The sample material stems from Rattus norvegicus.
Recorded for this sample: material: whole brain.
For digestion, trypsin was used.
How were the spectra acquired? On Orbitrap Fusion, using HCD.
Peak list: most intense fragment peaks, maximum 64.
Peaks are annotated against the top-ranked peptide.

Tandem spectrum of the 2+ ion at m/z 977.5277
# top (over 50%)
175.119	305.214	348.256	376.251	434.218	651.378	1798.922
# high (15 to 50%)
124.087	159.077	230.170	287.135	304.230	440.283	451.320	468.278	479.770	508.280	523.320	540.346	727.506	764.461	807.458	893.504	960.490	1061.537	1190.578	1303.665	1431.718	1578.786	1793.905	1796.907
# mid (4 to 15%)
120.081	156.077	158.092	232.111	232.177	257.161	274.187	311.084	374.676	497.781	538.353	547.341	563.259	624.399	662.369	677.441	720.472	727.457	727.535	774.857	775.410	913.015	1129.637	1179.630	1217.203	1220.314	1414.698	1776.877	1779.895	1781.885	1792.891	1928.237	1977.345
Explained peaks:
| m/z | ion |
|---|---|
| 175.12 | y1 |
| 274.19 | y2 |
| 434.22 | y3 |
| 563.26 | y4 |
| 775.41 | y6 |
| 960.49 | y8 |
| 1061.54 | y9 |
| 1190.58 | y10 |
| 1303.67 | y11 |
| 1431.72 | y12 |
| 1578.79 | y13 |
| 376.25 | b1 |
| 523.32 | b2 |
| 651.38 | b3 |
| 764.46 | b4 |
| 893.50 | b5 |
| 1179.63 | b8 |
| 158.09 | y1-NH3 |
| 257.16 | y2-NH3 |
| 1414.70 | y12-NH3 |
| 348.26 | a1 |
| 159.08 | int. TG |
| 287.14 | int. TGQ |
| 120.08 | imm F |
| 305.21 | intact tag |
Proposed peptide: [TMTpro]-AFQLETGQLVEC[Carbamidomethyl]VR (prob. 0.90)
Calculated mass: 1953.0314 Da
Precursor error: +4.8 ppm
Explained intensity: 51%
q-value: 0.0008